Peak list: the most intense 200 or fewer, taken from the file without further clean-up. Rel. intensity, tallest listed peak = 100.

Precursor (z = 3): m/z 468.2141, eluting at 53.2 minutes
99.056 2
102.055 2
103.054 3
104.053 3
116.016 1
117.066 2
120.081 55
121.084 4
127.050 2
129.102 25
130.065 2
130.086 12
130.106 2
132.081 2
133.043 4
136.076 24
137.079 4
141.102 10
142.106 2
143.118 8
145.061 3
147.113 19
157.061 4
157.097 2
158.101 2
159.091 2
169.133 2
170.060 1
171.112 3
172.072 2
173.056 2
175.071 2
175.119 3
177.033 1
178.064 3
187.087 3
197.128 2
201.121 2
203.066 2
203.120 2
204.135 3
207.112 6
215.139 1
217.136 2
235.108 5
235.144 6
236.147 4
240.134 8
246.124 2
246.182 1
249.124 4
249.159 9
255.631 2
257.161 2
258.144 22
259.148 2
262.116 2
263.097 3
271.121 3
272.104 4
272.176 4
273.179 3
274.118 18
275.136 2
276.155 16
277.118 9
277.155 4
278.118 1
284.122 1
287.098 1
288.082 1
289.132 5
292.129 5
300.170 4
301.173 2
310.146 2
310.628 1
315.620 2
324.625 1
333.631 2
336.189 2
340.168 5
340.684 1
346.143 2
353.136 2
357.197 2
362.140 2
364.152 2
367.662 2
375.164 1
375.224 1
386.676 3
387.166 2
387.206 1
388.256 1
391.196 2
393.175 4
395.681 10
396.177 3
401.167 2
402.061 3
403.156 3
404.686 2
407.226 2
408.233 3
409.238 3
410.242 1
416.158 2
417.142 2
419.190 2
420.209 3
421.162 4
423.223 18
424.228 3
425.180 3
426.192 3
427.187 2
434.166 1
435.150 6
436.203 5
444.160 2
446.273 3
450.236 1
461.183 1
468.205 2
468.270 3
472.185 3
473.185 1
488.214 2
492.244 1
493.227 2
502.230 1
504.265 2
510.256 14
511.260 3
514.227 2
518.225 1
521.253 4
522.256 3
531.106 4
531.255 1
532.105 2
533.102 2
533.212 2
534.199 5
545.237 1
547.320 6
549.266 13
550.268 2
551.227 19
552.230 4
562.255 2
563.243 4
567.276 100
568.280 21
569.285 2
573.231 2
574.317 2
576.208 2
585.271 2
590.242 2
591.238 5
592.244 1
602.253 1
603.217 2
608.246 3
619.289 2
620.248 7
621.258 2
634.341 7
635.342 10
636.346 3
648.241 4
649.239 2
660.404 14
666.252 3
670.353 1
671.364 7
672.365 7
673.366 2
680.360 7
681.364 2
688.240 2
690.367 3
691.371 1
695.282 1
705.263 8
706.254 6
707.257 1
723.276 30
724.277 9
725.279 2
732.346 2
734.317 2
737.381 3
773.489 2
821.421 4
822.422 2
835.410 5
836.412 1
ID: C[+57.0215]KFDDGLGSFEK [0.99]
PTMs: carbamidomethylation on C1 | Elemental formula: C61H91N15O21S | Monoisotopic mass: 1401.6235 Da | Precursor mass error: -2.1 ppm | Matched intensity: 60% | Backbone bonds with an ion: 10 of 11 | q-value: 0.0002 | Protein's organism: Segatella baroniae
Assignments: 567.276 y5, 120.081 imm(F), 723.276 b6, 129.102 y1-H2O, 258.144 y2-H2O, 568.280 y5 isotope, 147.113 y1, 551.227 b4, 423.223 y3, 274.118 internal GSF-H2O, 276.155 y2, 510.256 y4, 549.266 y5-H2O, 130.086 y1-NH3, 277.118 internal FE, 724.277 b6 isotope, 143.118 internal GL-CO, 705.263 b6-H2O, 680.360 y6, 620.248 b11-NH3^2+, 706.254 b6-NH3, 207.112 internal SF-CO, 435.150 internal FDDG, 289.132 b2, 292.129 internal GSF, 436.203 b3, 534.199 b4-NH3, 235.108 internal SF, 552.230 b4 isotope, 277.155 y2 isotope, 133.043 a1, 272.104 b2-NH3, 121.084 imm(F) isotope, 249.124 internal FE-CO, 648.241 b5-H2O, 737.381 y7, 511.260 y4 isotope, 666.252 b5, 145.061 internal GS, 424.228 y3 isotope, 271.121 b2-H2O, 171.112 internal GL, 362.140 b6^2+, 550.268 y5-H2O isotope, 353.136 b6-H2O^2+, 569.285 y5 2nd isotope, 255.631 y4^2+, 130.065 y2-NH3^2+, 102.055 imm(E), 275.136 y5-H2O^2+, 117.066 internal GS-CO, 533.212 b4-H2O, 725.279 b6 2nd isotope, 493.227 y4-NH3, 401.167 internal DDGL, 127.050 internal GS-H2O, 173.056 internal DG, 391.196 internal KFD, 681.364 y6 isotope, 333.631 b5^2+, 130.106 y1-H2O isotope, 364.152 internal SFE, 649.239 b5-H2O isotope, 259.148 y2-H2O isotope, 707.257 b6-NH3 isotope, 492.244 y4-H2O, 695.282 a6, 340.684 y6^2+, 288.082 internal DDG, 324.625 b5-H2O^2+

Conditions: The sample originates from Segatella baroniae B14. Experimental condition: strain: B14; material: cells; medium: M2-B. Proteolysis: trypsin. Run on Q Exactive HF, fragmented with HCD.